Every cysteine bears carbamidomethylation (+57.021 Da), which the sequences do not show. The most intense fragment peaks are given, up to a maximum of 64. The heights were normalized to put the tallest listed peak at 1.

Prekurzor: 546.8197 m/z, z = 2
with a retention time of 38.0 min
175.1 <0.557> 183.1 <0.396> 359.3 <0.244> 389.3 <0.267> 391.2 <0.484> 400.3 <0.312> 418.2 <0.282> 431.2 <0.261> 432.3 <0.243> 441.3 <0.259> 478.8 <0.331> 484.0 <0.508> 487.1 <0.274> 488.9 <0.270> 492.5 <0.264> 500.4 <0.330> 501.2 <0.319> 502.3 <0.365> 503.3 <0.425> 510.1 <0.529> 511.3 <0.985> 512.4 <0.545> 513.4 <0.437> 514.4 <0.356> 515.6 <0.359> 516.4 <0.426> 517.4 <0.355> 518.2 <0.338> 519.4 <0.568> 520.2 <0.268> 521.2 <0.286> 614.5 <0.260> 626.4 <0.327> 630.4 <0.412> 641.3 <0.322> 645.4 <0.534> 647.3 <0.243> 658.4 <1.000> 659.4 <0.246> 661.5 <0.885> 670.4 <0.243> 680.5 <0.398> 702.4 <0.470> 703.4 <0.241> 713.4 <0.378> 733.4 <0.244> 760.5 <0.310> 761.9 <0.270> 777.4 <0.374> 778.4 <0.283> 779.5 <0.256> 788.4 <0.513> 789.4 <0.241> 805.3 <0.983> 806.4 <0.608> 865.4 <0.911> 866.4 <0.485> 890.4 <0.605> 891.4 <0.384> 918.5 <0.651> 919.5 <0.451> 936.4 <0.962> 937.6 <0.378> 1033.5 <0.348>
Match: RAYGPLFLR
Posterior probability: 0.99
Could also be: none
Formula: C52H81N15O11 | Monoisotopic mass: 1091.6240 Da | Bonds covered: 7 of 8 | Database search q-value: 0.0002 | Order taken from the database: P5-L6
What each peak is:
b6: 658.4
b7: 805.3
y8: 936.4
y7: 865.4
b8: 918.5
b7 13C: 806.4
y1: 175.1
y5: 645.4
y7 13C: 866.4
b3: 391.2
y6: 702.4
b8 13C: 919.5
y8 13C: 937.6
y3-NH3: 418.2
b4-NH3: 431.2
b6 13C: 659.4
y6 13C: 703.4

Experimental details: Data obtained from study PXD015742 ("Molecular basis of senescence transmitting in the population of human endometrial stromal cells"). Sample organism: Homo sapiens. The sample: strain: endometrial stromal cells from menstrual blood; material: conditioned medium (secretome); treatment: sublethal H2O2 oxidative stress (senescent); time: 7 days after oxidative stress; medium: serum-free DMEM/F12, 16 h conditioning. Protease: trypsin. Spectra from LTQ Orbitrap Velos. The fragment scans are low resolution (about ±0.5 m/z).